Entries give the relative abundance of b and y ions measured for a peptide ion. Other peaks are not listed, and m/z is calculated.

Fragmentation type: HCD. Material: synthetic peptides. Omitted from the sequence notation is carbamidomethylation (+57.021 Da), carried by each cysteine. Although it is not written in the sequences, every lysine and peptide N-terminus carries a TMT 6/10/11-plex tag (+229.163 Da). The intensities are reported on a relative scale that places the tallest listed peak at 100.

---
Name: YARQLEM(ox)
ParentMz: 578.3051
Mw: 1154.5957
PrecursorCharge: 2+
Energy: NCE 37
peaks:
- {mass_to_charge: 166.053, abundance: 28, label: "y1"}
- {mass_to_charge: 295.096, abundance: 4, label: "y2"}
- {mass_to_charge: 374.719, abundance: 28, label: "b4++"}
- {mass_to_charge: 393.234, abundance: 14, label: "b1"}
- {mass_to_charge: 431.261, abundance: 22, label: "b5++"}
- {mass_to_charge: 464.271, abundance: 15, label: "b2"}
- {mass_to_charge: 495.782, abundance: 100, label: "b6++"}
- {mass_to_charge: 620.372, abundance: 24, label: "b3"}
- {mass_to_charge: 763.377, abundance: 7, label: "y6"}
- {mass_to_charge: 990.557, abundance: 6, label: "b6"}

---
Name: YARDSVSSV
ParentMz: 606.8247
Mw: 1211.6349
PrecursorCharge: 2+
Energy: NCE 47
peaks:
- {mass_to_charge: 118.086, abundance: 54, label: "y1"}
- {mass_to_charge: 205.118, abundance: 75, label: "y2"}
- {mass_to_charge: 292.150, abundance: 7, label: "y3"}
- {mass_to_charge: 368.203, abundance: 100, label: "b4++"}
- {mass_to_charge: 391.219, abundance: 5, label: "y4"}
- {mass_to_charge: 393.234, abundance: 89, label: "b1"}
- {mass_to_charge: 411.719, abundance: 34, label: "b5++"}
- {mass_to_charge: 461.253, abundance: 8, label: "b6++"}
- {mass_to_charge: 464.271, abundance: 71, label: "b2"}
- {mass_to_charge: 504.769, abundance: 11, label: "b7++"}
- {mass_to_charge: 548.285, abundance: 8, label: "b8++"}
- {mass_to_charge: 735.399, abundance: 10, label: "b4"}
- {mass_to_charge: 749.379, abundance: 5, label: "y7"}
- {mass_to_charge: 820.416, abundance: 8, label: "y8"}
- {mass_to_charge: 822.431, abundance: 8, label: "b5"}

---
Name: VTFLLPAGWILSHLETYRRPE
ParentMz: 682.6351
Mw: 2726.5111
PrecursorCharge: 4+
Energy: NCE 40
peaks:
- {mass_to_charge: 245.113, abundance: 5, label: "y2"}
- {mass_to_charge: 329.239, abundance: 17, label: "b1"}
- {mass_to_charge: 401.214, abundance: 6, label: "y3"}
- {mass_to_charge: 430.286, abundance: 27, label: "b2"}
- {mass_to_charge: 577.355, abundance: 91, label: "b3"}
- {mass_to_charge: 600.810, abundance: 7, label: "y9++"}
- {mass_to_charge: 644.326, abundance: 19, label: "y10++"}
- {mass_to_charge: 690.439, abundance: 100, label: "b4"}
- {mass_to_charge: 700.868, abundance: 32, label: "y11++"}
- {mass_to_charge: 720.379, abundance: 4, label: "y5"}
- {mass_to_charge: 757.410, abundance: 33, label: "y12++"}
- {mass_to_charge: 803.523, abundance: 37, label: "b5"}
- {mass_to_charge: 821.426, abundance: 6, label: "y6"}
- {mass_to_charge: 850.449, abundance: 11, label: "y13++"}
- {mass_to_charge: 878.960, abundance: 36, label: "y14++"}
- {mass_to_charge: 914.479, abundance: 28, label: "y15++"}
- {mass_to_charge: 950.469, abundance: 3, label: "y7"}
- {mass_to_charge: 963.005, abundance: 45, label: "y16++"}

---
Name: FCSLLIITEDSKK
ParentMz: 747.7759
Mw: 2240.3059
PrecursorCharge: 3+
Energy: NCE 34
peaks:
- {mass_to_charge: 376.276, abundance: 67, label: "y1"}
- {mass_to_charge: 377.239, abundance: 50, label: "b1"}
- {mass_to_charge: 410.786, abundance: 95, label: "y3++"}
- {mass_to_charge: 468.300, abundance: 12, label: "y4++"}
- {mass_to_charge: 532.821, abundance: 9, label: "y5++"}
- {mass_to_charge: 537.269, abundance: 28, label: "b2"}
- {mass_to_charge: 583.345, abundance: 14, label: "y6++"}
- {mass_to_charge: 624.301, abundance: 34, label: "b3"}
- {mass_to_charge: 639.887, abundance: 24, label: "y7++"}
- {mass_to_charge: 696.429, abundance: 18, label: "y8++"}
- {mass_to_charge: 737.385, abundance: 75, label: "b4"}
- {mass_to_charge: 752.971, abundance: 13, label: "y9++"}
- {mass_to_charge: 820.566, abundance: 22, label: "y3"}
- {mass_to_charge: 850.469, abundance: 100, label: "b5"}
- {mass_to_charge: 933.045, abundance: 12, label: "y12++"}
- {mass_to_charge: 933.526, abundance: 13, label: "b12++"}
- {mass_to_charge: 935.593, abundance: 23, label: "y4"}
- {mass_to_charge: 963.553, abundance: 57, label: "b6"}
- {mass_to_charge: 1064.635, abundance: 17, label: "y5"}
- {mass_to_charge: 1076.638, abundance: 20, label: "b7"}
- {mass_to_charge: 1165.683, abundance: 55, label: "y6"}
- {mass_to_charge: 1278.767, abundance: 39, label: "y7"}
- {mass_to_charge: 1391.851, abundance: 14, label: "y8"}
- {mass_to_charge: 1421.755, abundance: 18, label: "b10"}
- {mass_to_charge: 1504.935, abundance: 6, label: "y9"}

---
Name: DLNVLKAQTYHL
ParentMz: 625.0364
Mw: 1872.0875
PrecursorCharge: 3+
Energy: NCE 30
peaks:
- {mass_to_charge: 132.102, abundance: 2, label: "y1"}
- {mass_to_charge: 269.161, abundance: 85, label: "y2"}
- {mass_to_charge: 345.197, abundance: 6, label: "b1"}
- {mass_to_charge: 432.224, abundance: 11, label: "y3"}
- {mass_to_charge: 458.281, abundance: 2, label: "b2"}
- {mass_to_charge: 533.272, abundance: 7, label: "y4"}
- {mass_to_charge: 545.316, abundance: 2, label: "y7++"}
- {mass_to_charge: 571.371, abundance: 43, label: "b6++"}
- {mass_to_charge: 601.858, abundance: 4, label: "y8++"}
- {mass_to_charge: 606.889, abundance: 28, label: "b7++"}
- {mass_to_charge: 651.393, abundance: 2, label: "y9++"}
- {mass_to_charge: 661.330, abundance: 2, label: "y5"}
- {mass_to_charge: 670.919, abundance: 39, label: "b8++"}
- {mass_to_charge: 708.414, abundance: 2, label: "y10++"}
- {mass_to_charge: 721.443, abundance: 63, label: "b9++"}
- {mass_to_charge: 732.367, abundance: 4, label: "y6"}
- {mass_to_charge: 764.956, abundance: 2, label: "y11++"}
- {mass_to_charge: 784.477, abundance: 2, label: "b5"}
- {mass_to_charge: 802.974, abundance: 100, label: "b10++"}
- {mass_to_charge: 871.504, abundance: 2, label: "b11++"}
- {mass_to_charge: 1089.625, abundance: 2, label: "y7"}

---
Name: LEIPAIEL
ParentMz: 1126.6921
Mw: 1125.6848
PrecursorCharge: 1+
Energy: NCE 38
peaks:
- {mass_to_charge: 343.254, abundance: 19, label: "b1"}
- {mass_to_charge: 472.297, abundance: 100, label: "b2"}
- {mass_to_charge: 542.318, abundance: 2, label: "y5"}
- {mass_to_charge: 585.381, abundance: 24, label: "b3"}
- {mass_to_charge: 682.434, abundance: 4, label: "b4"}
- {mass_to_charge: 753.471, abundance: 8, label: "b5"}
- {mass_to_charge: 866.555, abundance: 2, label: "b6"}

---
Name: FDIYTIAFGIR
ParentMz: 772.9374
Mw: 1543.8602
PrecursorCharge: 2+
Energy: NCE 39
peaks:
- {mass_to_charge: 175.119, abundance: 63, label: "y1"}
- {mass_to_charge: 288.203, abundance: 4, label: "y2"}
- {mass_to_charge: 345.224, abundance: 10, label: "y3"}
- {mass_to_charge: 377.239, abundance: 25, label: "b1"}
- {mass_to_charge: 492.266, abundance: 100, label: "b2"}
- {mass_to_charge: 563.330, abundance: 11, label: "y5"}
- {mass_to_charge: 605.350, abundance: 24, label: "b3"}
- {mass_to_charge: 676.414, abundance: 7, label: "y6"}
- {mass_to_charge: 768.413, abundance: 19, label: "b4"}
- {mass_to_charge: 777.462, abundance: 11, label: "y7"}
- {mass_to_charge: 869.461, abundance: 25, label: "b5"}
- {mass_to_charge: 940.525, abundance: 15, label: "y8"}
- {mass_to_charge: 982.545, abundance: 10, label: "b6"}
- {mass_to_charge: 1053.609, abundance: 42, label: "y9"}
- {mass_to_charge: 1168.636, abundance: 14, label: "y10"}
- {mass_to_charge: 1200.650, abundance: 3, label: "b8"}
- {mass_to_charge: 1257.672, abundance: 5, label: "b9"}
- {mass_to_charge: 1370.756, abundance: 2, label: "b10"}

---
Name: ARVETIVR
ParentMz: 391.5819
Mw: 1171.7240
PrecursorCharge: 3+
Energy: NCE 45
peaks:
- {mass_to_charge: 175.119, abundance: 100, label: "y1"}
- {mass_to_charge: 229.158, abundance: 21, label: "b2++"}
- {mass_to_charge: 274.187, abundance: 23, label: "y2"}
- {mass_to_charge: 278.692, abundance: 2, label: "b3++"}
- {mass_to_charge: 301.207, abundance: 30, label: "b1"}
- {mass_to_charge: 343.213, abundance: 26, label: "b4++"}
- {mass_to_charge: 387.271, abundance: 14, label: "y3"}
- {mass_to_charge: 393.737, abundance: 7, label: "b5++"}
- {mass_to_charge: 457.308, abundance: 2, label: "b2"}
- {mass_to_charge: 488.319, abundance: 21, label: "y4"}
- {mass_to_charge: 617.362, abundance: 13, label: "y5"}
- {mass_to_charge: 685.419, abundance: 4, label: "b4"}
- {mass_to_charge: 716.430, abundance: 12, label: "y6"}
- {mass_to_charge: 786.467, abundance: 2, label: "b5"}

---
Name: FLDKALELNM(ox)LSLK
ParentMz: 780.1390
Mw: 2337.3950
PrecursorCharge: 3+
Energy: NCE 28
peaks:
- {mass_to_charge: 576.392, abundance: 50, label: "y3"}
- {mass_to_charge: 638.389, abundance: 100, label: "b7++"}
- {mass_to_charge: 694.931, abundance: 50, label: "b8++"}
- {mass_to_charge: 751.953, abundance: 50, label: "b9++"}

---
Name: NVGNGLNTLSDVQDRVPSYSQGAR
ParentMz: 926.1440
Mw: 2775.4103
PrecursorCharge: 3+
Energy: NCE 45
peaks:
- {mass_to_charge: 175.119, abundance: 62, label: "y1"}
- {mass_to_charge: 246.156, abundance: 5, label: "y2"}
- {mass_to_charge: 303.178, abundance: 9, label: "y3"}
- {mass_to_charge: 344.213, abundance: 100, label: "b1"}
- {mass_to_charge: 431.236, abundance: 6, label: "y4"}
- {mass_to_charge: 443.282, abundance: 32, label: "b2"}
- {mass_to_charge: 500.303, abundance: 27, label: "b3"}
- {mass_to_charge: 518.268, abundance: 8, label: "y5"}
- {mass_to_charge: 560.797, abundance: 17, label: "y10++"}
- {mass_to_charge: 614.346, abundance: 26, label: "b4"}
- {mass_to_charge: 671.367, abundance: 67, label: "b5"}
- {mass_to_charge: 681.331, abundance: 9, label: "y6"}
- {mass_to_charge: 682.339, abundance: 5, label: "y12++"}
- {mass_to_charge: 731.873, abundance: 16, label: "y13++"}
- {mass_to_charge: 768.363, abundance: 10, label: "y7"}
- {mass_to_charge: 784.451, abundance: 27, label: "b6"}
- {mass_to_charge: 789.387, abundance: 3, label: "y14++"}
- {mass_to_charge: 865.416, abundance: 69, label: "y8"}
- {mass_to_charge: 898.494, abundance: 23, label: "b7"}
- {mass_to_charge: 956.508, abundance: 4, label: "b16++"}
- {mass_to_charge: 964.485, abundance: 27, label: "y9"}
- {mass_to_charge: 999.542, abundance: 7, label: "b8"}
- {mass_to_charge: 1120.586, abundance: 3, label: "y10"}